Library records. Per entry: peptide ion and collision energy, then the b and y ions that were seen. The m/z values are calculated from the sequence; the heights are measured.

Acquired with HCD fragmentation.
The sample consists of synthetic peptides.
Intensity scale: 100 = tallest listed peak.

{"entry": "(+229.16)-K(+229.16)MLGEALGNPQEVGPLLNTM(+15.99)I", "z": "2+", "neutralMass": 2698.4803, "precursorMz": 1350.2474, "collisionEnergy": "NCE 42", "productMz": [279.137,380.185,494.228,587.428,607.312,718.469,735.431,799.460,831.553,863.982,888.574,913.516,1017.617,1088.654,1201.738,1258.759,1372.802,1597.914], "ab": [25,15,9,98,4,63,15,16,42,16,28,4,100,72,39,28,81,4], "annotation": ["y2","y3","y4","b1","y5","b2","b10 2+","b11 2+","b3","b12 2+","b4","b13 2+","b5","b6","b7","b8","b9","b11"]}

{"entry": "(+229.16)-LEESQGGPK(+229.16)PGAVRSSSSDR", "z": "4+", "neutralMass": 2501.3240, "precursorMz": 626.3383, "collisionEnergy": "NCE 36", "productMz": [175.119,343.254,472.297,524.960,543.967,551.242,559.781,562.974,601.339,605.661,634.671,638.274,651.370,677.685,688.371,692.895,720.700,738.410,769.933,776.745,786.936,805.451,815.447,816.430,843.958,854.985,873.452,930.473], "ab": [59,7,11,7,9,6,11,12,21,9,16,15,3,7,11,25,15,3,3,100,4,6,3,8,12,3,7,8], "annotation": ["y1","b1","b2","y13 3+","y14 3+","y5","y11 2+","y15 3+","b3","y16 3+","y17 3+","y6","b15 3+","y18 3+","b4","b9 2+","y19 3+","y12 2+","b11 2+","b19 3+","y13 2+","b12 2+","y14 2+","b5","y15 2+","b13 2+","b6","b7"]}

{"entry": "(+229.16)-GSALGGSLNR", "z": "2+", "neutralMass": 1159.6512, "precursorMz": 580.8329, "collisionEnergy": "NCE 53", "productMz": [175.119,289.162,374.224,402.246,445.261,489.278,546.299,558.345,603.321,615.366,672.388,716.405,759.420], "ab": [75,8,53,7,100,4,4,32,10,29,36,4,10], "annotation": ["y1","y2","b2","y3","b3","y4","y5","b4","y6","b5","b6","y7","b7"]}

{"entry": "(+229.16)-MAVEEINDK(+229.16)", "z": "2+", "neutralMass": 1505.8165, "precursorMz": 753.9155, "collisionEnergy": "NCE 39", "productMz": [361.211,376.276,432.248,491.303,531.316,605.346,660.359,718.430,789.401,847.472,902.485,976.515,1016.528,1075.583,1131.555,1146.620], "ab": [57,100,60,14,33,24,27,13,33,10,11,11,5,7,15,11], "annotation": ["b1","y1","b2","y2","b3","y3","b4","y4","b5","y5","b6","y6","b7","y7","b8","y8"]}

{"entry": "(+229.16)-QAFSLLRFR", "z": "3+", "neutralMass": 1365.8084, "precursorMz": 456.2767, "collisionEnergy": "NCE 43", "productMz": [120.081,175.119,239.648,296.190,322.187,352.732,358.229,396.248,429.266,469.782,478.288,505.301,523.321,576.334,591.373,663.366,704.457,776.450,791.489,889.534,938.557,1009.594], "ab": [100,40,1,3,22,3,72,3,80,4,2,8,1,28,3,19,2,5,3,1,2,3], "annotation": ["immonium F","y1","y3 2+","y4 2+","y2","y5 2+","b1","y6 2+","b2","y7 2+","y3","y8 2+","b7 2+","b3","y4","b4","y5","b5","y6","b6","y7","y8"]}

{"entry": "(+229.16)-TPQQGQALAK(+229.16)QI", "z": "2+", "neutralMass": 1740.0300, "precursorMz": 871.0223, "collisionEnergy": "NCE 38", "productMz": [331.218,556.329,617.418,684.388,688.456,705.917,741.446,801.540,805.475,869.468,872.577,940.505,1000.635,1053.589,1057.657,1124.626,1185.715,1410.827], "ab": [100,14,31,14,40,13,33,30,19,11,30,17,8,12,27,13,16,44], "annotation": ["b1","b3","y3","b4","y4","y11 2+","b10 2+","y5","b11 2+","b6","y6","b7","y7","b8","y8","b9","y9","y11"]}

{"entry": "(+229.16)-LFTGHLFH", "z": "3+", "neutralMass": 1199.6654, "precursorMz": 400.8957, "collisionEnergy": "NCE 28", "productMz": [156.077,277.148,303.145,305.658,343.254,356.182,393.229,416.229,429.716,449.771,490.323,523.305,553.288,591.370,610.310,648.392,711.357,785.451,858.426], "ab": [100,38,24,12,47,4,42,27,3,15,47,5,10,16,15,79,5,9,2], "annotation": ["y1","y4 2+","y2","y5 2+","b1","y6 2+","b5 2+","y3","y7 2+","b6 2+","b2","b7 2+","y4","b3","y5","b4","y6","b5","y7"]}

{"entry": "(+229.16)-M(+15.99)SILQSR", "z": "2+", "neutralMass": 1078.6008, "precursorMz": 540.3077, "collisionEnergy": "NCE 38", "productMz": [175.119,262.151,377.206,390.210,464.238,503.294,577.322,616.378,690.406,703.410,818.464,905.496], "ab": [100,17,8,7,9,12,16,37,11,33,4,1], "annotation": ["y1","y2","b1","y3","b2","y4","b3","y5","b4","y6","b5","b6"]}

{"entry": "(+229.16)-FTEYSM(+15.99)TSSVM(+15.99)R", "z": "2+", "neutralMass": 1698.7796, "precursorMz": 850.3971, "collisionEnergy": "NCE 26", "productMz": [175.119,377.239,478.286,508.255,595.287,607.329,696.334,770.392,843.370,857.424,930.402,1004.460,1093.465,1105.507,1192.539,1323.556,1378.640], "ab": [50,100,37,7,26,79,8,35,70,23,11,12,20,15,14,29,13], "annotation": ["y1","b1","b2","y4","y5","b3","y6","b4","y7","b5","y8","b6","y9","b7","b8","y11","b10"]}

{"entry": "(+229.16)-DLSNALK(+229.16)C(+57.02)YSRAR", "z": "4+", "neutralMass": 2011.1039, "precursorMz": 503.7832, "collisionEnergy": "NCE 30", "productMz": [175.119,245.148,246.156,326.680,345.197,390.552,406.695,428.247,451.926,458.281,489.289,489.940,518.951,545.313,556.645,585.324,589.659,600.871,613.338,641.866,659.356,677.385,730.393], "ab": [58,5,15,12,60,7,12,15,10,47,37,15,22,37,100,45,38,37,57,20,75,20,55], "annotation": ["y1","y4 2+","y2","y5 2+","b1","y7 3+","y6 2+","y8 3+","y9 3+","b2","y4","y10 3+","y11 3+","b3","y12 3+","y7 2+","b11 3+","b7 2+","b12 3+","y8 2+","b4","y9 2+","b5"]}

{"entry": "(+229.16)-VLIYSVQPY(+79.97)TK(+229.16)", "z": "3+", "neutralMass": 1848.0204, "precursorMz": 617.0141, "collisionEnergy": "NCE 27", "productMz": [376.276,409.207,442.323,473.236,477.323,555.407,718.470,720.353,805.502,817.406,904.570,1032.629], "ab": [6,100,2,5,4,7,7,3,10,31,8,15], "annotation": ["y1","y4 2+","b2","y5 2+","y2","b3","b4","y3","b5","y4","b6","b7"]}

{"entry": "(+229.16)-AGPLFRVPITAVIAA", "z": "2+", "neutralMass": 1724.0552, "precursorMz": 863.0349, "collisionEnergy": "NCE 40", "productMz": [161.092,274.176,301.207,358.229,455.282,485.805,534.332,568.366,590.874,641.398,676.916,715.434,726.450,782.992,818.511,871.535,970.604,1157.704,1180.740,1281.788,1352.825,1367.841,1424.862,1451.894], "ab": [12,2,35,18,2,9,7,22,12,59,100,8,47,8,2,5,2,1,2,4,9,3,14,6], "annotation": ["y2","y3","b1","b2","b3","b7 2+","b8 2+","b4","b9 2+","b10 2+","b11 2+","b5","b12 2+","b13 2+","b14 2+","b6","b7","y11","b9","b10","b11","y13","y14","b12"]}

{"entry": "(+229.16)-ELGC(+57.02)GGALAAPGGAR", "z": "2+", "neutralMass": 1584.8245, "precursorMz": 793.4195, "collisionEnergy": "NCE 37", "productMz": [175.119,246.156,300.167,303.178,359.213,457.252,472.297,528.289,529.318,599.326,689.349,712.410,746.370,783.447,803.392,840.469,874.429,897.490,987.513,1057.521,1058.550,1114.542,1129.587,1226.640,1227.626,1283.661,1340.683], "ab": [43,2,11,3,100,56,35,23,20,20,15,12,9,9,27,11,67,29,45,20,57,58,42,1,59,1,3], "annotation": ["y1","y2","y7 2+","y3","b1","y5","b2","y6","b3","y7","b4","y8","b5","y9","b6","y10","b7","y11","b8","y12","b9","y13","b10","b11","y14","b12","b13"]}

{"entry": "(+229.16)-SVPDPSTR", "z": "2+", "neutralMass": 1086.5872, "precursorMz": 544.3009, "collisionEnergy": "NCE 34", "productMz": [175.119,317.202,416.271,460.251,628.350,672.331], "ab": [4,5,12,100,70,2], "annotation": ["y1","b1","b2","y4","b4","y6"]}